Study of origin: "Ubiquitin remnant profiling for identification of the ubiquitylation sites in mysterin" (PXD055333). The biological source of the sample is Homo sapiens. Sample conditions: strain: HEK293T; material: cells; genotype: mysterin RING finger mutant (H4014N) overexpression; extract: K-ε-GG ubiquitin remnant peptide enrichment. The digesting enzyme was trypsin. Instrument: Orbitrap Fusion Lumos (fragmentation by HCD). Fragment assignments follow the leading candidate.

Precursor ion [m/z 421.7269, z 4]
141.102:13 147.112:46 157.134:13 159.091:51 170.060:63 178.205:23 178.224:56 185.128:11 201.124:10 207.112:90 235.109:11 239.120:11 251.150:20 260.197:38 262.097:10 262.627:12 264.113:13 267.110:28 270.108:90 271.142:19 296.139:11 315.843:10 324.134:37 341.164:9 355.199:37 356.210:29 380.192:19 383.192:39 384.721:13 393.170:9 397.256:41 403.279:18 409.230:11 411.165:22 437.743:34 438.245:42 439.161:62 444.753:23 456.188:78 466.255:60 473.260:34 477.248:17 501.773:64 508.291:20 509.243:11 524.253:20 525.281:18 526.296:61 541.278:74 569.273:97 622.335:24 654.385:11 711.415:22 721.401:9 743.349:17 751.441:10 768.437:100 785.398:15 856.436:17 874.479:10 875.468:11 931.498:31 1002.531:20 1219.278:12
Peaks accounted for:
ion	m/z
y1 +K	147.112
y2 +L	260.197
y3 +H	397.256
y4 +E	526.296
y5 +K[+114.0429]	768.437
y5(2+)	384.721
y6 +Y	931.498
y6(2+)	466.255
y7 +A	1002.531
y7(2+)	501.773
b3 +WPG	341.164
b4 +D	456.188
b5 +I	569.273
y4-H2O	508.291
a5	541.278
internal PGD	270.108
internal EHL	380.192
internal PGDI	383.192
internal AYK[+114.0429]	477.248
internal K[+114.0429]EH	509.243
internal K[+114.0429]EHL	622.335
imm. W	159.091
Possible peptides:
1) WPGDILAYK[+114.0429]EHLK, high
Monoisotopic mass: 1682.8780 Da
Precursor error: +0.3 ppm
Cleavages seen: 10 of 12
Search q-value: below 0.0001
Taxon: Homo sapiens